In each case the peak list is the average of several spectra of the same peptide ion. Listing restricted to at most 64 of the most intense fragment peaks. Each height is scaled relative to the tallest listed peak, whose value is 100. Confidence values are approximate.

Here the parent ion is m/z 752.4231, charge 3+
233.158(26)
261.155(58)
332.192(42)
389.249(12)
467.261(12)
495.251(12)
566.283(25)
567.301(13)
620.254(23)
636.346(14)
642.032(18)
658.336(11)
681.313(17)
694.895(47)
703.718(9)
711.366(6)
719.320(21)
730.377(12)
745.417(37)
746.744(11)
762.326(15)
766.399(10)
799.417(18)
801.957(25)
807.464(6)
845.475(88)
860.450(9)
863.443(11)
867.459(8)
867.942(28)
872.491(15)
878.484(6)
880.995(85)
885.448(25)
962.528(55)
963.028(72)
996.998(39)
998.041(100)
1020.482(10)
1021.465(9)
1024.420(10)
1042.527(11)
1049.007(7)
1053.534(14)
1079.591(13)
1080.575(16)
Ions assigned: 233.158 a2 | 261.155 b2 | 332.192 b3 | 467.261 a4 | 495.251 b4 | 566.283 b5 | 694.895 y13++ | 730.377 y7 | 745.417 y14++ | 746.744 precursor-NH3+++ | 766.399 b7 | 801.957 y15++ | 845.475 y16++ | 867.459 b8 | 872.491 y17-NH3++ | 880.995 y17++ | 962.528 y18++ | 963.028 y18++ iso1 | 998.041 y19++ | 1079.591 y10
Best match: FLAYASLTPIVHIVNVQNAGK (prob. 90%)
Modified residues: none | Monoisotopic mass: 2254.2474 Da | Intensity explained: 67% | Backbone bonds with an ion: 9 of 20

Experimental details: The sample material stems from Zea mays. Fragmented by CID.